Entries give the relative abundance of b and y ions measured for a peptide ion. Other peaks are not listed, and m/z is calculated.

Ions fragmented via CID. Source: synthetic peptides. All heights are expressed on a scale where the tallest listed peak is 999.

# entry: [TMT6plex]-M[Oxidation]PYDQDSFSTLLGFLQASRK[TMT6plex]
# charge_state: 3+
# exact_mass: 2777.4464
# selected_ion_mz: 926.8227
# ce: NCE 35
m/z|Int.|Annotation
1201.631|999|y19(2+)
1014.060|749|y16(2+)
892.517|250|y14(2+)
752.349|125|b4

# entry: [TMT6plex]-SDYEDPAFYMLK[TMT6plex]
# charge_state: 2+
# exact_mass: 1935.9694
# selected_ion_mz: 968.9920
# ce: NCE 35
m/z|Int.|Annotation
839.362|999|b5
1098.622|949|y7
432.229|120|b2
1505.755|100|y10
724.335|80|b4
783.464|80|y4
1213.649|80|y8
620.400|70|y3
376.276|60|y1
930.532|60|y5
489.360|50|y2
1154.520|50|b8
1561.708|50|b11
595.292|40|b3
936.415|40|b6
1317.584|40|b9
1448.624|40|b10
1007.452|30|b7
1342.691|30|y9
1001.569|10|y6
1620.782|10|y11

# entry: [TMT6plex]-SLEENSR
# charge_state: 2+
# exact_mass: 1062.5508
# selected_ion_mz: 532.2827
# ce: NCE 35
m/z|Int.|Annotation
376.194|999|y3
688.371|989|b4
559.329|969|b3
505.237|819|y4
889.446|410|b6
802.414|370|b5
430.286|300|b2
747.363|280|y6
175.119|230|y1
317.202|180|b1
634.279|140|y5
262.151|90|y2
253.122|10|y4(2+)
374.185|10|y6(2+)

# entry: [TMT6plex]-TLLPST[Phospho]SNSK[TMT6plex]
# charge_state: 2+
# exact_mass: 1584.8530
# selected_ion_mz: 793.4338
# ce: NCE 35
m/z|Int.|Annotation
557.386|999|b3
664.383|579|y4
1029.482|579|y7
444.302|330|b2
932.429|150|y6
1142.566|110|y8
331.218|90|b1
376.276|80|y1
463.308|70|y2
571.786|60|y8(2+)
577.351|50|y3
741.471|50|b5
628.328|40|y9(2+)
654.439|40|b4
1255.650|40|y9
1123.560|30|b8
515.244|20|y7(2+)
845.397|20|y5
1210.592|20|b9

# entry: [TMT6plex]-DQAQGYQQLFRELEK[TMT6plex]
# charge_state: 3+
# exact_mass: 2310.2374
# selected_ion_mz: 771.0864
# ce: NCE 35
m/z|Int.|Annotation
984.031|999|y14(2+)
968.492|677|b14(2+)
920.002|387|y13(2+)
729.373|370|b5
820.454|338|y11(2+)
747.445|322|y4
345.197|306|b1
376.276|306|y1
672.351|290|b4
618.402|258|y3
892.436|258|b6
847.428|242|b12(2+)
884.483|226|y12(2+)
505.318|177|y2
473.256|161|b2
1020.495|161|b7
544.293|145|b3
782.907|113|b11(2+)
1148.553|113|b8
903.546|97|y5
582.353|81|y7(2+)
710.411|81|y9(2+)
791.943|81|y10(2+)
646.382|64|y8(2+)
1261.637|64|b9
1408.706|48|b10
525.811|32|y6(2+)
1050.615|32|y6
452.277|16|y5(2+)
1163.699|16|y7

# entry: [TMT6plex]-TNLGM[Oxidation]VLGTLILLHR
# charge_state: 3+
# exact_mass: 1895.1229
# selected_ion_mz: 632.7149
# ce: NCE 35
m/z|Int.|Annotation
861.470|999|b6
922.583|827|y8
651.430|792|y5
762.402|655|b5
538.346|620|y4
615.366|586|b4
425.262|379|y3
558.345|379|b3
518.337|310|y9(2+)
764.514|276|y6
865.562|241|y7
312.178|207|y2
1035.667|172|y9
974.554|138|b7
433.285|103|y7(2+)
461.795|103|y8(2+)
567.872|103|y10(2+)
326.219|69|y5(2+)
382.761|69|y6(2+)
445.261|69|b2
1031.576|69|b8
1132.623|69|b9
1134.736|34|y10

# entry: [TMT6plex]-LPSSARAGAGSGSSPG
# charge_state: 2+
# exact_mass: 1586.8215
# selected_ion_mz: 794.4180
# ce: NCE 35
m/z|Int.|Annotation
1245.582|999|y15
708.376|320|b14(2+)
343.254|290|b1
664.860|60|b13(2+)
1415.744|40|b14
621.344|30|b12(2+)
685.408|30|b5
756.902|30|b15(2+)
1061.497|30|y13
592.833|20|b11(2+)
614.371|20|b4
623.295|20|y15(2+)
841.509|20|b6
974.465|20|y12
1148.529|20|y14
520.806|10|b9(2+)
527.339|10|b3
747.327|10|y10
903.428|10|y11
1040.605|10|b9
1328.712|10|b13

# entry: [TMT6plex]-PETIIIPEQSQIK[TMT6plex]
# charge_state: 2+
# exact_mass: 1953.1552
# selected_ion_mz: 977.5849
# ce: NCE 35
m/z|Int.|Annotation
1058.604|999|y7
896.565|689|b6
783.481|609|b5
670.397|310|b4
1171.688|280|y8
1284.772|210|y9
557.313|170|b3
456.266|90|b2
376.276|80|y1
832.509|70|y5
489.360|50|y2
642.890|50|y9(2+)
704.450|50|y4
1397.857|50|y10
1498.904|50|y11
1578.894|40|b12
1122.661|30|b8
529.806|20|y7(2+)
617.418|20|y3
961.552|20|y6
1465.810|20|b11
814.477|10|y12(2+)
1250.719|10|b9

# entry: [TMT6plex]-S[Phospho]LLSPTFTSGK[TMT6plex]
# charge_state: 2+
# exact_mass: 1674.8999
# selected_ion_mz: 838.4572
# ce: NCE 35
m/z|Int.|Annotation
966.546|999|y7
1053.578|500|y8
807.422|350|b5
623.337|300|b3
1166.662|200|y9
621.377|150|y4
1279.746|150|y10
376.276|100|y1
520.329|100|y3
710.369|100|b4
768.445|100|y5
397.169|50|b1
433.297|50|y2
869.493|50|y6

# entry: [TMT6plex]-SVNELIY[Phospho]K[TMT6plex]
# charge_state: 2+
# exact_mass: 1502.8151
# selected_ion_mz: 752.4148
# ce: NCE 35
m/z|Int.|Annotation
659.356|999|b4
845.474|789|y4
619.305|679|y2
885.524|559|b6
732.389|529|y3
1128.554|519|b7
376.276|490|y1
772.440|480|b5
1088.559|440|y6
416.271|360|b2
530.314|300|b3
317.202|200|b1
1187.627|180|y7
974.516|80|y5

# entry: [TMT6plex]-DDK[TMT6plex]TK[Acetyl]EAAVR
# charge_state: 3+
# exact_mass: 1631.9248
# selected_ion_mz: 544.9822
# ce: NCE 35
m/z|Int.|Annotation
680.380|999|b8(2+)
644.875|549|y9(2+)
729.914|440|b9(2+)
460.224|430|b2
609.343|380|b6(2+)
587.361|350|y8(2+)
416.262|250|y4
345.197|150|b1
175.119|110|y1
715.410|90|y6
409.245|70|b3(2+)
816.457|40|y7
273.156|20|y5(2+)
358.208|20|y6(2+)
817.482|20|b3
274.187|10|y2
545.304|10|y5